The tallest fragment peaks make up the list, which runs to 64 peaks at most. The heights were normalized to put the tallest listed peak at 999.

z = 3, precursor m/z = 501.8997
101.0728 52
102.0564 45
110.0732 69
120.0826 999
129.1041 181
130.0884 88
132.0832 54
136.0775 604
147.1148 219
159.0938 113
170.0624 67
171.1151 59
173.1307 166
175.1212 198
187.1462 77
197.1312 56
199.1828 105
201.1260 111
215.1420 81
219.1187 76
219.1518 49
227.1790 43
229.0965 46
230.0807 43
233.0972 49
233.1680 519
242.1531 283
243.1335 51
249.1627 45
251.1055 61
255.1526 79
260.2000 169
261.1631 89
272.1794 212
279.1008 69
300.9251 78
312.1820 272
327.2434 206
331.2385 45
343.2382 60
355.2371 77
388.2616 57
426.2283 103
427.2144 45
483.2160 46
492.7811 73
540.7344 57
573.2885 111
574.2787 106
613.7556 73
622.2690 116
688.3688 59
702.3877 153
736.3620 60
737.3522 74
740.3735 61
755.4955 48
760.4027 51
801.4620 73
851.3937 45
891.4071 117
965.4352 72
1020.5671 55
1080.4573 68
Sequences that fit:
1. FIYDNN[Deamidated]YFNHR (prob. 0.55)
2. FIYDNNYFN[Deamidated]HR (prob. 0.30)
3. FIYDN[Deamidated]NYFNHR (prob. 0.05)
Marked peaks (best match): F immonium = 120.0826; Y immonium = 136.0775; a2 = 233.1680; y2 = 312.1820; y1 = 175.1212; y9(2+) = 622.2690; y3 = 426.2283; b2 = 261.1631; y9-17(2+) = 613.7556; y7 = 965.4352; internal-YD = 279.1008; H immonium = 110.0732; y8 = 1080.4573; internal-YD-28 = 251.1055; y5 = 736.3620; y8(2+) = 540.7344; y7(2+) = 483.2160; y6 = 851.3937; internal-DN = 230.0807

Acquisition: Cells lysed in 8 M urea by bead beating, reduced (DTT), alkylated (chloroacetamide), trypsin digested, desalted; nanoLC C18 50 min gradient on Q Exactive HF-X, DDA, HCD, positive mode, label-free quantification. Sample details: material: bacterial cells; medium: meat simulation medium; time: exponential growth phase. The peptides come from proteins digested with trypsin. Peptides were fragmented with HCD and the spectra were recorded on Q Exactive HF-X.